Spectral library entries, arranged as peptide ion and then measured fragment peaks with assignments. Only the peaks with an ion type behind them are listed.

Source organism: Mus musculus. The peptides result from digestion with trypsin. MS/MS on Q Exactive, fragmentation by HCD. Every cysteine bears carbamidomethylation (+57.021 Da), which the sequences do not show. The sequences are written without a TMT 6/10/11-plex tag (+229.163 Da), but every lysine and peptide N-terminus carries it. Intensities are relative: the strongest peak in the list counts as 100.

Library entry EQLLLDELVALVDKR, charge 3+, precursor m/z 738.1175
102.055	6	Imm-E
158.093	4	y1-NH3
175.119	20	y1
229.119	8	internal LD
230.170	51	intact tag
242.150	3	internal QL
243.135	3	internal EL
245.077	11	internal DE
266.692	100	y2^2
331.218	11	a1
342.203	4	internal LLD
358.161	9	internal LDE
359.213	21	b1
459.277	5	a2
471.246	3	internal LLDE
487.272	26	b2
515.354	8	y2-NH3
532.378	50	y2
571.878	3	y8^2
572.360	10	a3
600.356	38	b3
630.378	6	y3-NH3
636.398	8	y9^2
647.405	6	y3
685.447	3	a4
713.440	37	b4
729.447	4	y4-NH3
746.474	4	y4
826.523	12	b5
859.557	7	y5
913.568	5	y6-NH3
930.594	15	y6
941.551	26	b6
1029.668	8	y7
1070.595	24	b7
1183.681	8	b8
1282.749	3	b9
1283.754	4	b9+i
1386.826	4	y10
1499.897	3	y11
Conf.: almost certain, 99%

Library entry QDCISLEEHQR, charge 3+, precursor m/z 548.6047
102.055	7	Imm-E
110.072	29	Imm-H
133.043	14	Imm-C(cam)
173.128	25	internal IS-CO
175.119	37	y1
201.123	9	internal IS
220.621	7	y3^2
230.170	81	intact tag
266.125	9	internal HQ
286.151	9	y2-NH3
303.177	21	y2
330.234	7	a1
358.229	28	b1
423.209	8	y3-NH3
440.236	39	y3
473.256	80	b2
569.279	31	y4
605.292	32	a3
633.286	100	b3
635.284	7	y10-NH3^2
680.311	10	y5-H2O
681.301	5	y5-NH3
698.321	38	y5
718.380	11	a4
746.370	11	b4
811.406	18	y6
815.391	16	b5-H2O
833.401	12	b5
898.436	30	y7
Conf.: almost certain, 99%